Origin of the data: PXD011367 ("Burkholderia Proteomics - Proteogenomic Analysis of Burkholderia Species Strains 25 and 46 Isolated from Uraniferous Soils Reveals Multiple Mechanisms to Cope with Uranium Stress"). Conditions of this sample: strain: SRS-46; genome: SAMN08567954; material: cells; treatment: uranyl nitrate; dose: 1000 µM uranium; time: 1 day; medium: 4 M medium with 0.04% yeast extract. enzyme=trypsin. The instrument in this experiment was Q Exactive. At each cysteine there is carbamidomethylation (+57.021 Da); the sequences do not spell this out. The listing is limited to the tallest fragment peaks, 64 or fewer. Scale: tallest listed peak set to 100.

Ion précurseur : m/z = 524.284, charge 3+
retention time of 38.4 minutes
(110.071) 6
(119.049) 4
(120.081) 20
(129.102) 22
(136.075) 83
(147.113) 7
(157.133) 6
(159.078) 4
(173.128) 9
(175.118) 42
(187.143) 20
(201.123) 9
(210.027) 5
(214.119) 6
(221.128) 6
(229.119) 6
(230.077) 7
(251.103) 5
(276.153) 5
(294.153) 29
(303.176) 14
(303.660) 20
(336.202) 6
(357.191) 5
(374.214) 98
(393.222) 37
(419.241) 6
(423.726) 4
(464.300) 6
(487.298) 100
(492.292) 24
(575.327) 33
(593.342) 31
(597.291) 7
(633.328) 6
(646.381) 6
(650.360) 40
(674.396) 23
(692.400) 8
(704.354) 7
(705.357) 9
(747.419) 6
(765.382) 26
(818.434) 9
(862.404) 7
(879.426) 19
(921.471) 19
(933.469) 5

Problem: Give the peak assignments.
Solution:
y(1) +R	175.118
y(2) +Q	303.176
y(3) +A	374.214
y(4) +L	487.298
y(5) +Y	650.360
y(6) +D	765.382
y(7) +N	879.426
b(3) +GVH	294.153
b(4) +V	393.222
b(5) +V	492.292
b(6) +T	593.342
b(7) +V	692.400
b(9) +ND	921.471
y(3)-17	357.191
y(5)-17	633.328
y(7)-17	862.404
b(6)-18	575.327
b(7)-18	674.396
a(2)	129.102
int. VT-28	173.128
int. VT	201.123
int. VN	214.119
int. ND	230.077
int. VHV	336.202
imm. H	110.071
imm. Y	136.075

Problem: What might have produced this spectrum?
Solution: GVHVVTVNDYLAQR
Confidence in the match: 99%
Alternatives: none

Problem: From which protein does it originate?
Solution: Protein translocase subunit SecA (secA, A0A8I1B1M5, Burkholderia cepacia), residues 125 to 138; number of other genes with the same peptide: 1.